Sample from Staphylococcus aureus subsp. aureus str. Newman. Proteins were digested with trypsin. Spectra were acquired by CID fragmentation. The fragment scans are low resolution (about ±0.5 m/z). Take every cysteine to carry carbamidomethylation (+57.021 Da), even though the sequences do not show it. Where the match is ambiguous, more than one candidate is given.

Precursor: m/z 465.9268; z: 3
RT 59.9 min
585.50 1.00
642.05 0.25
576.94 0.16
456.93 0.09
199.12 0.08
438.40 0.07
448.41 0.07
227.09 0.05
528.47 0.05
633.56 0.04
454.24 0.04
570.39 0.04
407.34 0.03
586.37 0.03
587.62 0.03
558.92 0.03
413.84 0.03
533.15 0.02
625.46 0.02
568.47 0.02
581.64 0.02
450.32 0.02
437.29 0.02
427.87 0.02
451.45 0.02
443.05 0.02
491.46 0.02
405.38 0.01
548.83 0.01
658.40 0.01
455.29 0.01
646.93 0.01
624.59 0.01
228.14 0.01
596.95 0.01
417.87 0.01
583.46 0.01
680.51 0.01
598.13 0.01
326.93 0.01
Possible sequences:
  LLNNKNEYFIK - confident
Formula: C65H102N16O18
Error: +2.0 ppm
Explained intensity: 64%
From protein: Uncharacterized protein (NWMN_1463, A0A0H3K8S8)
Position in protein: 176-186
Protein's organism: Staphylococcus aureus
Precursor neutral mass: 1394.759 Da
Order taken from the database: N4-E7, Y8-K11
Ion assignments:
| m/z | ion |
|---|---|
| 199.12 | a2 |
| 227.09 | b2 |
| 413.84 | b7²⁺ |
| 438.40 | b4-NH3 |
| 528.47 | y8²⁺ |
| 570.39 | y4 |
| 585.50 | y9²⁺ |
| 642.05 | y10²⁺ |